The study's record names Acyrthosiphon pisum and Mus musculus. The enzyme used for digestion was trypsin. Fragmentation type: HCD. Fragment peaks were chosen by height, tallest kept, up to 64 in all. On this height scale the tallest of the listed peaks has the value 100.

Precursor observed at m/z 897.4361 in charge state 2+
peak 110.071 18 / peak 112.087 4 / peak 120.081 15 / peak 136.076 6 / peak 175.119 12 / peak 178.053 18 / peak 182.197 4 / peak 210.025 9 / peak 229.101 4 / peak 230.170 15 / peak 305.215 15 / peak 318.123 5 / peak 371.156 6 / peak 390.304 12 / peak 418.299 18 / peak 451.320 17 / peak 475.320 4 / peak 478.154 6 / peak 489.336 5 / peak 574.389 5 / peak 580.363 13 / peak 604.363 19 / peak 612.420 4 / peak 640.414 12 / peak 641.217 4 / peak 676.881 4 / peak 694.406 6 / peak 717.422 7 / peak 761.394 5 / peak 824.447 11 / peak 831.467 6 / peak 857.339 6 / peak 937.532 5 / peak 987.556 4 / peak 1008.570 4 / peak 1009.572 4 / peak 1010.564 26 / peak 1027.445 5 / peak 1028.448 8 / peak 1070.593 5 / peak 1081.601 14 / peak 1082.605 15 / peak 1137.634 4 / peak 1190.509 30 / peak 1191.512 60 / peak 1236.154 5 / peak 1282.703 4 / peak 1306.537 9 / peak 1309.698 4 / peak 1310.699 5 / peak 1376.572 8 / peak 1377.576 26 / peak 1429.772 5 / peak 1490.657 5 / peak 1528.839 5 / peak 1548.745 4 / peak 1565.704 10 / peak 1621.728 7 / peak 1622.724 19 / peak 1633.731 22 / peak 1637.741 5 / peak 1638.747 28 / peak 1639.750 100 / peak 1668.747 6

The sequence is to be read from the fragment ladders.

Precursor record: m/z 897.4361 | charge 2+ | neutral mass 1792.858 Da.

y ladder (C-terminus first), start = water + proton (19.018):
y1 175.119: +156.101 = R
y? 857.339: +682.220 = residues not identified by this step
y? 1027.445: +170.106 = tentatively A + V, or G + L/I, order unknown
y? 1190.509: +163.064 = Y
y? 1376.572: +186.063 = tentatively W, or A + D, or E + G, order unknown
MH+ - last y ion: 417.29 = L/I with the terminal +304.21

b ladder, starting at 1.007 for a proton, read from the N-terminus:
b1 418.299: +417.292 = L/I with the terminal +304.21
b2 489.336: +71.037 = A
b3 604.363: +115.027 = D
b5 824.447: +220.084 = tentatively G + Y, order unknown
b6 937.532: +113.085 = L/I
b7 1008.570: +71.038 = A

b 824.447 plus y 1027.445 differs from the neutral mass plus two protons by 57.02 = G
b 1008.570 plus y 175.119 differs from the neutral mass plus two protons by 611.18 = residues not identified by this step

Sequence with mass gaps: [TMTpro]-LADYGLA[gap 611.18]R. L stands for leucine or isoleucine, which have the same mass.

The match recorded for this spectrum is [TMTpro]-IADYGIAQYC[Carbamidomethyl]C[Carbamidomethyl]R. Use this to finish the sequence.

611.18 Da is QYC[Carbamidomethyl]C[Carbamidomethyl], whose residues add up to 611.183.
The peptide's calculated mass is 1792.856 Da.

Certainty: 0.99
Peak annotations: [(175.119, "y1+"), (857.339, "y6+"), (1027.445, "y8+"), (1190.509, "y9+"), (1376.572, "y11+"), (418.299, "b1+"), (489.336, "b2+"), (604.363, "b3+"), (824.447, "b5+"), (937.532, "b6+"), (1008.570, "b7+"), (318.123, "y2-NH3+"), (478.154, "y3-NH3+"), (641.217, "y4-NH3+"), (390.304, "a1+"), (112.087, "imm R-NH3"), (136.076, "imm Y"), (305.215, "whole tag"), (1009.572, "b7+ 13C")]